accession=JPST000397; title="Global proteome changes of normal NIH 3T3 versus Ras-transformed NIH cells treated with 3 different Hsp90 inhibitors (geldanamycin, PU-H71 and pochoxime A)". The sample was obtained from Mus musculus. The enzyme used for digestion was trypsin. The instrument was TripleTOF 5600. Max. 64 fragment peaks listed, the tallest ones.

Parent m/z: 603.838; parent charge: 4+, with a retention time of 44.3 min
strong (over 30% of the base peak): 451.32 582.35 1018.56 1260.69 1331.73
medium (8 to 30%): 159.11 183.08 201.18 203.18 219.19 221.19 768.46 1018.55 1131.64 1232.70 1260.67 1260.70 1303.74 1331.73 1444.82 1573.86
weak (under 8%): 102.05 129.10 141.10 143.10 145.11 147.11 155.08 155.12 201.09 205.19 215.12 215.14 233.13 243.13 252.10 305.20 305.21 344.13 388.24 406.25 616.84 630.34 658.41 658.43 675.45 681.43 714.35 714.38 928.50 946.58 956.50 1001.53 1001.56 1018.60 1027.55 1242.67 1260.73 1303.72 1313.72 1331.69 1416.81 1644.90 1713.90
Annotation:
451.32 y1
582.35 y2
681.43 y3
768.46 y4
406.25 b1
675.45 b3
1018.56 b6
1131.64 b7
1260.69 b8
1331.73 b9
1444.82 b10
1573.86 b11
1644.90 b12
658.41 b3-NH3
1001.53 b6-NH3
1242.67 b8-H2O
1313.72 b9-H2O
1713.90 b13-H2O
1232.70 a8
1303.74 a9
1416.81 a10
183.08 EA-H2O internal
201.09 EA internal
243.13 IE internal
344.13 PMD internal
305.21 cleaved tag
Likeliest peptide: [+304.2054]-TIRPMDIEAIEASVMK[+304.2054]
Est. probability: 0.99
Other possibilities: none
Cleavages seen: 12 of 15; Taxon: Mus musculus; Observed mass: 2411.323 Da